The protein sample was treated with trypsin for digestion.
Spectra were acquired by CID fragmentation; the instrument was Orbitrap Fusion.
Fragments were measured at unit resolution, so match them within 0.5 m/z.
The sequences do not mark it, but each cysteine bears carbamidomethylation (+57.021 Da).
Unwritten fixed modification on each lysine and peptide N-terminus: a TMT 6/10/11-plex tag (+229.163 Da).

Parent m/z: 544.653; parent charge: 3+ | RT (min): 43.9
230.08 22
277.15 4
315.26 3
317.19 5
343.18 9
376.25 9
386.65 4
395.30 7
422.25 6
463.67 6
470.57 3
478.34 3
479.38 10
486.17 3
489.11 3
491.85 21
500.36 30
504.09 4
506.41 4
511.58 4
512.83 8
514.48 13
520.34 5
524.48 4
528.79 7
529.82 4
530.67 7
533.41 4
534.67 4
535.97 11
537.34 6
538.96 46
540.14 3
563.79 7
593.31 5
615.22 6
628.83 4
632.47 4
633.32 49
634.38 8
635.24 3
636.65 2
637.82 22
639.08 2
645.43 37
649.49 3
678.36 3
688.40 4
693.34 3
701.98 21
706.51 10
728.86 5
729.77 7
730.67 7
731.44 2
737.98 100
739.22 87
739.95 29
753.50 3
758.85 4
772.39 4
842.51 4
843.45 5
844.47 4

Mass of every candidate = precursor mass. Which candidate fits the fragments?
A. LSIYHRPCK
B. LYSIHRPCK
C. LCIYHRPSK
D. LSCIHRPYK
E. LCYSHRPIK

LYSIHRPCK, choice B.

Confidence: confident, 99%
Fragment assignments: 633.32 y3, 538.96 prec-H2O^3+, 645.43 y8^2+, 500.36 b6^2+, 706.51 b4, 376.25 y1, 343.18 b1, 634.38 y3 13C, 563.79 y7^2+, 395.30 y4^2+, 422.25 b5^2+, 593.31 b3, 843.45 b5, 520.34 y6^2+, 688.40 b4-H2O, 628.83 b8^2+, 315.26 a1